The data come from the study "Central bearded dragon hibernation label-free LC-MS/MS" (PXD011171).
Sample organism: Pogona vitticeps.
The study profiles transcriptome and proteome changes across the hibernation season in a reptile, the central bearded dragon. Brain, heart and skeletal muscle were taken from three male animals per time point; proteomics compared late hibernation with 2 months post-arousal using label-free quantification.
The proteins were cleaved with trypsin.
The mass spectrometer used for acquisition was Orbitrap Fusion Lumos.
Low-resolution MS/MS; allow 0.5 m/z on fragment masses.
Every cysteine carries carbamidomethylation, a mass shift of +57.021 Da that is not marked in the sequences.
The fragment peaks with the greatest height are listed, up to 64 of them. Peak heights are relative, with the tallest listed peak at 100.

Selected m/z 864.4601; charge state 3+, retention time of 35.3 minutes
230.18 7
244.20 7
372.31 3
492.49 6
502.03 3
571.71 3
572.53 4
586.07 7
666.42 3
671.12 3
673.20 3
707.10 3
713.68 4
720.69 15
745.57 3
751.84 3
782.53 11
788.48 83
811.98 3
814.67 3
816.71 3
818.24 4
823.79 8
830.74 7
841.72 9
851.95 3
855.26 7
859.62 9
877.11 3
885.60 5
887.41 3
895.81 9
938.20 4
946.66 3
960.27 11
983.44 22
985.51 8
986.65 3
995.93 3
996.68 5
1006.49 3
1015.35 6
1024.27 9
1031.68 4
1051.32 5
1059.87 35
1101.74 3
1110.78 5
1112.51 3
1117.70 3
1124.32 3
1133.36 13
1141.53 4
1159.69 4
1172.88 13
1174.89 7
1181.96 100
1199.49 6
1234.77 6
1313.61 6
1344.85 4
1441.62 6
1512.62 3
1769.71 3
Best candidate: TKPFAQESASSLGKQSDKETVKPK
Certainty: very high, 99%
Theoretical neutral mass: 2590.3602 Da; Precursor mass error: -0.7 ppm; Bond coverage: 14 of 23; From protein: Ankyrin-3 isoform X1 (ANK3, A0ABM5G0R0); Neutral mass: 2590.358 Da
Fragment ions:
244.20: y2
372.31: y3
572.53: y5
1031.68: y9
1159.69: y10
1344.85: y12
816.71: y15^2
851.95: y16^2
895.81: y17^2
960.27: y18^2
1024.27: y19^2
1059.87: y20^2
1133.36: y21^2
1181.96: y22^2
788.48: y22^3
230.18: b2
1110.78: b21^2
1174.89: b22^2
720.69: y13-H2O^2
1172.88: y22-H2O^2
782.53: y22-H2O^3 or y22-NH3^3